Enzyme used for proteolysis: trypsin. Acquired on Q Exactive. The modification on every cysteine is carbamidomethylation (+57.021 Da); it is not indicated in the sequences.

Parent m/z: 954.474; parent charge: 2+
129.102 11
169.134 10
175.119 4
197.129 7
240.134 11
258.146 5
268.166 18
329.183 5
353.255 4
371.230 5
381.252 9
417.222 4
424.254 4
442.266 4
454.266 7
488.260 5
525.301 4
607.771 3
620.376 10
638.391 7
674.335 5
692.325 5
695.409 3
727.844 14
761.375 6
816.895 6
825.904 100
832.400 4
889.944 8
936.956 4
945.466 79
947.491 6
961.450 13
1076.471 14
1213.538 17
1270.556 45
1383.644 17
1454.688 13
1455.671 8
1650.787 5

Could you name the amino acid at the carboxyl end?
The residue is arginine (R).

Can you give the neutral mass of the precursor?
1906.933 Da. Working: subtract the proton mass 1.00728 from the m/z, then multiply by 2.

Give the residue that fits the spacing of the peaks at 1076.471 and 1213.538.
Observed 137.067, residue mass 137.059, matched to histidine (H).

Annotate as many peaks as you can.
175.12 = y1 | 417.22 = y3 | 488.26 = y4 | 674.34 = y5 | 761.38 = y6 | 832.40 = y7 | 961.45 = y8 | 1076.47 = y9 | 1213.54 = y10 | 1270.56 = y11 | 1383.64 = y12 | 692.33 = y12(2+) | 1454.69 = y13 | 727.84 = y13(2+) | 1650.79 = y15 | 825.90 = y15(2+) | 889.94 = y16(2+) | 258.15 = b2 | 454.27 = b4 | 525.30 = b5 | 638.39 = b6 | 695.41 = b7 | 947.49 = b9 | 816.90 = y15-H2O(2+) | 240.13 = b2-H2O | 620.38 = b6-H2O | 945.47 = precursor-H2O(2+) | 169.13 = PV-CO internal | 197.13 = PV internal | 268.17 = PVA internal | 381.25 = PVAL internal

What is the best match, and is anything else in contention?
EKPVALGHDEASWAQNR (confidence 99%)